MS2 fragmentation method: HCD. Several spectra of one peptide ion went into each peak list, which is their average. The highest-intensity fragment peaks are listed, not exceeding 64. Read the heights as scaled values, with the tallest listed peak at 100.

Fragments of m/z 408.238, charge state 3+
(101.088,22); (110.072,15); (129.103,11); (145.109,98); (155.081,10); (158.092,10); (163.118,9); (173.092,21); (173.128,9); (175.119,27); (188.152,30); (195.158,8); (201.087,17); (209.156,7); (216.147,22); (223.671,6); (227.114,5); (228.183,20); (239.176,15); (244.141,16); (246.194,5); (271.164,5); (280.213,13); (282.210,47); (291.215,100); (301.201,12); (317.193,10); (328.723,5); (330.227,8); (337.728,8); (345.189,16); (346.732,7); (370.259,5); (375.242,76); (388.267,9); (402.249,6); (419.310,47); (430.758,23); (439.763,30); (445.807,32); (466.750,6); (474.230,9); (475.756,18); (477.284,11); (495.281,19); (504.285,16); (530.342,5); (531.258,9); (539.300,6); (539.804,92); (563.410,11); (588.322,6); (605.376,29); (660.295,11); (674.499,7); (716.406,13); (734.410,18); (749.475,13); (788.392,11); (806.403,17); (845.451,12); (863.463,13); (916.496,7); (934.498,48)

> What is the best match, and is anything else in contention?
  (itraq4)-AEEGEK(itraq4)K(itraq4) - confident

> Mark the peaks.
- y1, 291.215
- intact tag, 145.109
- y4++, 375.242
- y2++, 282.210
- y5++, 439.763
- a1, 188.152
- y5-H2O++, 430.758
- b1, 216.147
- y6-H2O++, 495.281
- y6++, 504.285
- b2, 345.189
- y4, 749.475
- y2, 563.410
- b5, 660.295
- a2, 317.193
- b3, 474.230
- b4, 531.258
- y3-H2O++, 337.728
- y3++, 346.732
- b6++, 466.750

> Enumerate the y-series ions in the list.
y1, y2, y3, y4, y5 and y6.

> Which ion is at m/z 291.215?
The peak at m/z 291.215 is the ion y1, which here means the last residue (K), charge 1+.